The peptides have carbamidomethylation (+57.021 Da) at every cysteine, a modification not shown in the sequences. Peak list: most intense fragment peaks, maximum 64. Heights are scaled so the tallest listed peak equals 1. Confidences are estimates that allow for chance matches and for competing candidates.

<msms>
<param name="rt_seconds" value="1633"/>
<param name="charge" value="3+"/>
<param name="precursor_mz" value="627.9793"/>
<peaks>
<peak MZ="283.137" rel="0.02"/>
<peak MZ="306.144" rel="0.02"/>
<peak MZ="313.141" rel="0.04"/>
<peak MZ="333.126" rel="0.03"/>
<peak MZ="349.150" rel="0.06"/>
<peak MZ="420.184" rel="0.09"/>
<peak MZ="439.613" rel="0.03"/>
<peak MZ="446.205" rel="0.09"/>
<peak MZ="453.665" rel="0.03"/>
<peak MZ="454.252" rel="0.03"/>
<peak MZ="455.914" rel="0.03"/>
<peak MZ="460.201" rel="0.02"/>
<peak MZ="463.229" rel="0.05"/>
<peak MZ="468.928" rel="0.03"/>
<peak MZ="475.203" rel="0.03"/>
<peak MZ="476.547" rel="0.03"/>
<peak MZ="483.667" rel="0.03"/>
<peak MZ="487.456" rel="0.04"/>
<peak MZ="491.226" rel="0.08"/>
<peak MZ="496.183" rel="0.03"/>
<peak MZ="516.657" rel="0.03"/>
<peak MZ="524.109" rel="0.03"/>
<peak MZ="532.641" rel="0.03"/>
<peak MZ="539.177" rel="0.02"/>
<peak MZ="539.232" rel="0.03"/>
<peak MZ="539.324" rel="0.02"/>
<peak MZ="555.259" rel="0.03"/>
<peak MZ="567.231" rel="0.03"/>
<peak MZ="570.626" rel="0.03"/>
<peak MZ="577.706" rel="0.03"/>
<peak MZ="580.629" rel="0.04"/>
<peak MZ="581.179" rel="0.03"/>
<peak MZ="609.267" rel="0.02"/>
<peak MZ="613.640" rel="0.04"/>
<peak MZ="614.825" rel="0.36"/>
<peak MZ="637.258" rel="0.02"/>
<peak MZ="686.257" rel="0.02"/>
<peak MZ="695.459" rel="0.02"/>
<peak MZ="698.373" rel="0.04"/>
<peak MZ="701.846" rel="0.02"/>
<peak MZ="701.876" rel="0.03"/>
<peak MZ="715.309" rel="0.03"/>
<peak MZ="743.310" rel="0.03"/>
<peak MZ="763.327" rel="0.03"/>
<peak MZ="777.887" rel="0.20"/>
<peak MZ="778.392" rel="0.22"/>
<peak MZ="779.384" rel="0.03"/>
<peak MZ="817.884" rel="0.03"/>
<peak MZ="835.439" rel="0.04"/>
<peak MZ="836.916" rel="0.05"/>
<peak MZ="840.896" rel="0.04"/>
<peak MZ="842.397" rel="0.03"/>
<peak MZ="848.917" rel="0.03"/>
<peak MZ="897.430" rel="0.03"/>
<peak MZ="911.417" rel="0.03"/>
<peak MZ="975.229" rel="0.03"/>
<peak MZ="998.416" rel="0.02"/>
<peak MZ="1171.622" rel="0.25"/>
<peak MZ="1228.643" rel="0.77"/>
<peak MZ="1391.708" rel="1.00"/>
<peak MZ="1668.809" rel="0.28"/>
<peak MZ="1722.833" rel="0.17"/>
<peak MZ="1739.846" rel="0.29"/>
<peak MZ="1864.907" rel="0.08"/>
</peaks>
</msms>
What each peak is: 539.32 -> y5 | 1171.62 -> y10 | 1228.64 -> y11 +G | 614.83 -> y11(2+) | 1391.71 -> y12 +Y | 777.89 -> y13(2+) +Y | 1668.81 -> y14 +N | 1739.85 -> y15 +A | 491.23 -> b5 | 1722.83 -> y15-NH3 | 897.43 -> y16-NH3(2+) | 637.26 -> b6-NH3 | 463.23 -> a5 | 349.15 -> internal ANY | 420.18 -> internal AANY | 778.39 -> y13(2+)+i
Best hit: AAANYYGYTPDRPIPGR
Confidence: 99%
PTMs: none
Elemental formula: C85H124N24O25
Monoisotopic mass: 1880.9169 Da
Precursor mass error: -0.5 ppm
Share of listed intensity explained: 72%
Bonds covered: 7 of 16
From protein: DUF2939 domain-containing protein (CCNA_00039, A0A0H3C4C3)
Protein's organism: Caulobacter vibrioides
Measured neutral mass: 1880.916 Da
Residues the ladder does not order: Y8-R12, P13-R17

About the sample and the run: Organism: Caulobacter vibrioides NA1000. Sample details: strain: NA1000; medium: PYE. The protease used was trypsin. The spectra were recorded on timsTOF Pro.